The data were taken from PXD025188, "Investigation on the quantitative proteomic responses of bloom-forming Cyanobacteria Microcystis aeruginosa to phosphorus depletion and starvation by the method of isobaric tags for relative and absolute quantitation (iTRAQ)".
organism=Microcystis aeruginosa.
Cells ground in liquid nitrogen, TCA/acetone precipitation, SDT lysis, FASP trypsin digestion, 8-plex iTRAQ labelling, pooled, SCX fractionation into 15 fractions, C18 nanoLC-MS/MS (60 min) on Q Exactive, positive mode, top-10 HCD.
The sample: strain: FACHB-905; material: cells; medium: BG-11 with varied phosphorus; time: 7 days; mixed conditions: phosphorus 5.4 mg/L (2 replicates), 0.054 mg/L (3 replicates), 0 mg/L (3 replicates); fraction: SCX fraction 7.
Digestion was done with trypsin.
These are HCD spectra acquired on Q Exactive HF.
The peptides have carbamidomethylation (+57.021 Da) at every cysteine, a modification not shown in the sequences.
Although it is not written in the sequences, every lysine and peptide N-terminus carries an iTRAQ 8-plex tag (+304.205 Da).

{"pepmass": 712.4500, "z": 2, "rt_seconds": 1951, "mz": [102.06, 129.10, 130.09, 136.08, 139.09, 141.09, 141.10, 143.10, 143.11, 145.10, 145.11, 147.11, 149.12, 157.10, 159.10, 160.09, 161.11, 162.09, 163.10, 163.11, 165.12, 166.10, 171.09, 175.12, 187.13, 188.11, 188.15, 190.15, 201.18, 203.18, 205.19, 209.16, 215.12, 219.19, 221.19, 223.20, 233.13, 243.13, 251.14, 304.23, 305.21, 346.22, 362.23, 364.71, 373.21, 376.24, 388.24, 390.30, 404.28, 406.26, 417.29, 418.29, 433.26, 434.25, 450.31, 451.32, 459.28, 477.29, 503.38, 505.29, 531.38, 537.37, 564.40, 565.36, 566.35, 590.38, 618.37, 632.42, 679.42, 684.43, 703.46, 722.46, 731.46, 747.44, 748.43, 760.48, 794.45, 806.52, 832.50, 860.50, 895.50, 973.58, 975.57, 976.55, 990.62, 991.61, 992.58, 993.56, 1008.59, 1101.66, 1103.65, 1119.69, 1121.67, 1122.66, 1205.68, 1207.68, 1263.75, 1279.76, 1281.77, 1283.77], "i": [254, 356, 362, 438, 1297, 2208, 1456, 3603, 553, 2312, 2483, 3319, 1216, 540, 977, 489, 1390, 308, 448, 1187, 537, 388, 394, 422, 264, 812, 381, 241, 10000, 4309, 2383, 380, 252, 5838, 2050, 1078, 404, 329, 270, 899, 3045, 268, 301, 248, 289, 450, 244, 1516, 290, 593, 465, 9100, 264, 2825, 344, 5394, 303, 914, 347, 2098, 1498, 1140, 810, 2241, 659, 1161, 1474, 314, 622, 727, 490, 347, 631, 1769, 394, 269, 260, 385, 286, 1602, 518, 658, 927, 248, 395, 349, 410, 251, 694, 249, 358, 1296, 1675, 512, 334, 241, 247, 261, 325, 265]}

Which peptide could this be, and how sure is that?
EAILEIK
Estimated confidence: 95%

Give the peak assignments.
ion	m/z
y1	451.32
whole tag	305.21
b1	434.25
b2	505.29
b5	860.50
b3	618.37
a3	590.38
a2	477.29
y2	564.40
b6	973.58
b4	731.46
a1	406.26
a4	703.46
y4	806.52
a5	832.50
imm. E	102.06